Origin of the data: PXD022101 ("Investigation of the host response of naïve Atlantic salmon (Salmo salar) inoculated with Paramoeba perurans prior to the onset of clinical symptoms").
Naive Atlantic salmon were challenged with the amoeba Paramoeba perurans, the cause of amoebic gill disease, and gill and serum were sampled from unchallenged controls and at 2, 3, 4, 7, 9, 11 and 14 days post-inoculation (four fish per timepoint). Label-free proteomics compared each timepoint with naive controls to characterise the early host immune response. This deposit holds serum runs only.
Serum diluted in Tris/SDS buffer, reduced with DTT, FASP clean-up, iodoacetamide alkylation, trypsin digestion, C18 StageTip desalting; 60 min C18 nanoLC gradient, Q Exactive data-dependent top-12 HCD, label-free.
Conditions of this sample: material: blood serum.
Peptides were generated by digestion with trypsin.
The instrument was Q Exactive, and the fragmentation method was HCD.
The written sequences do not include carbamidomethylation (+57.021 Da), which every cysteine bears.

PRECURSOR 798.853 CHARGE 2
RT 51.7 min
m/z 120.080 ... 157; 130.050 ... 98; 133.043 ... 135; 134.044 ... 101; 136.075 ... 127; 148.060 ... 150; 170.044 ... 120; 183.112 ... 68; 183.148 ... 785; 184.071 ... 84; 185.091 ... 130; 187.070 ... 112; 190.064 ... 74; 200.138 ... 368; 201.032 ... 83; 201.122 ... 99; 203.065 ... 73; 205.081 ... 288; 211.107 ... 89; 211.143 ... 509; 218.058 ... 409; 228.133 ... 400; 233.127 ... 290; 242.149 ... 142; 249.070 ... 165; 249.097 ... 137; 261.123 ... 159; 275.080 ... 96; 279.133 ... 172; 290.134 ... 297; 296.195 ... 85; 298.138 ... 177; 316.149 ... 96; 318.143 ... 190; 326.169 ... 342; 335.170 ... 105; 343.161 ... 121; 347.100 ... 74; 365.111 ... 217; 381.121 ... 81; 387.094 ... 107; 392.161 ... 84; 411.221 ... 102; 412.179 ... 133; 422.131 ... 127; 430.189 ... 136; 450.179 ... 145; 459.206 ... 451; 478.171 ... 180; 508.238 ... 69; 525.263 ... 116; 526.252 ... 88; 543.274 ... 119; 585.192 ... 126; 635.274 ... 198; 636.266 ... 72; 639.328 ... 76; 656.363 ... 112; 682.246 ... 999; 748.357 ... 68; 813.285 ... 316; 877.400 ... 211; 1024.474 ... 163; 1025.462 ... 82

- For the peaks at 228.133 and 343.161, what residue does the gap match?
  The distance between the peaks is 115.028, which fits the residue mass of aspartate (D), 115.027.

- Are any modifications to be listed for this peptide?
  No, none.

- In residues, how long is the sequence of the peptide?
  It has 14 residues.

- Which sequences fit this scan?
  NLDSLLQMPYGCGE
Confidence: very strong, 99%

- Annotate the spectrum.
  - y1 +E, 148.060
- y2 +G, 205.081
- y3 +C, 365.111
- y4 +G, 422.131
- y5 +Y, 585.192
- y6 +P, 682.246
- y7 +M, 813.285
- b2 +NL, 228.133
- b3 +D, 343.161
- b4 +S, 430.189
- b5 +L, 543.274
- b6 +L, 656.363
- y1-H2O, 130.050
- y2-H2O, 187.070
- y3-H2O, 347.100
- b2-NH3, 211.107
- b4-H2O, 412.179
- b5-H2O, 525.263
- b5-NH3, 526.252
- b6-NH3, 639.328
- a2, 200.138
- int. GCG, 275.080
- int. LDS-H2O, 298.138
- int. LDS, 316.149
- int. PYG, 318.143
- int. YGC, 381.121
- int. MPY, 392.161
- int. PYGC, 478.171
- imm C(cam), 133.043
- imm Y, 136.075

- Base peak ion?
  The ion observed at m/z 682.246 is y6. It represents the last 6 residues (PYGCGE), charge 1+.

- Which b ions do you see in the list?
  b2, b3, b4, b5 and b6.

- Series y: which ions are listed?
  y1, y2, y3, y4, y5, y6 and y7.